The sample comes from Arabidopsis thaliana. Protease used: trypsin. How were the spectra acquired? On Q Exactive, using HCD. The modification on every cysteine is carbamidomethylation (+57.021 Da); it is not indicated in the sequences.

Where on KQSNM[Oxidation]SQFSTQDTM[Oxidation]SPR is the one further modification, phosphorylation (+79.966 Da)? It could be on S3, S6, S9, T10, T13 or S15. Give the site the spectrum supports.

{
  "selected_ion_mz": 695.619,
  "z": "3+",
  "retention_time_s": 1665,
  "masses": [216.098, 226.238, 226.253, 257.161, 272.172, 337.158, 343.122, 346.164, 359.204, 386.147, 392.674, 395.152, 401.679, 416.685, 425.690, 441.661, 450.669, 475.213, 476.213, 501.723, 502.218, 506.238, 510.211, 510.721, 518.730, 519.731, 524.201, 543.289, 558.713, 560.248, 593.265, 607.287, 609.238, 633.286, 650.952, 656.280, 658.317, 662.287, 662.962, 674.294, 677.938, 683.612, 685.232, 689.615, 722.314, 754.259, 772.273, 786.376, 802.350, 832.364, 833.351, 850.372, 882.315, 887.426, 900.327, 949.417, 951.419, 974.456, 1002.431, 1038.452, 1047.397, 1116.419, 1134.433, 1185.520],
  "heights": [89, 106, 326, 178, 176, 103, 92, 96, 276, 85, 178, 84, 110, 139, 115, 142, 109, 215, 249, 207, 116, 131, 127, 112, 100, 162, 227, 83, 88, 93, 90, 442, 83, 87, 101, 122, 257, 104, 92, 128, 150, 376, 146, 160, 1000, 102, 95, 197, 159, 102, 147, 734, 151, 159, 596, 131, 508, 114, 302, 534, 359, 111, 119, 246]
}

Result: site S3, KQS[Phospho]NM[Oxidation]SQFSTQDTM[Oxidation]SPR. Ion evidence (b(5)++ at 343.122 and b(5) at 685.232) fits S3, not S6. For b(7) at 900.327, y(9) at 1038.452 and b(8) at 1047.397, S3 gives a match and placement on S9 gives none. Modification at S3 explains b(7) at 900.327, y(8) at 951.419 and y(9) at 1038.452; modification at T10 does not.

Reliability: 99%
Fragment matches: int(SQ) 216.098; b(2) 257.161; y(2) 272.172; b(5)++ 343.122; y(3) 359.204; b(7)-H3PO4++ 401.679; y(7)-H2O++ 416.685; y(7)++ 425.690; b(7)-H2O++ 441.661; b(7)++ 450.669; b(8)-H3PO4++ 475.213; y(8)++ 476.213; y(4) 506.238; y(9)-H2O++ 510.721; b(9)-H3PO4++ 518.730; y(9)++ 519.731; b(8)++ 524.201; y(5)-CH4SO 543.289; b(9)-H2O++ 558.713; y(10)++ 593.265; y(5) 607.287; b(10)-H2O++ 609.238; b(11)-H3PO4++ 633.286; y(6)-CH4SO 658.317; parent-H3PO4+++ 662.962; b(6)-H3PO4 674.294; b(5) 685.232; parent-H2O+++ 689.615; y(6) 722.314; b(6)-H2O 754.259; b(6) 772.273; y(7)-CH4SO 786.376; b(7)-H3PO4 802.350; y(7)-H2O 832.364; y(7)-NH3 833.351; y(7) 850.372; b(7)-H2O 882.315; y(8)-CH4SO 887.426; b(7) 900.327; b(8)-H3PO4 949.417; y(8) 951.419; y(9)-CH4SO 974.456; y(9) 1038.452; b(8) 1047.397; b(9)-H2O 1116.419; b(9) 1134.433; y(10) 1185.520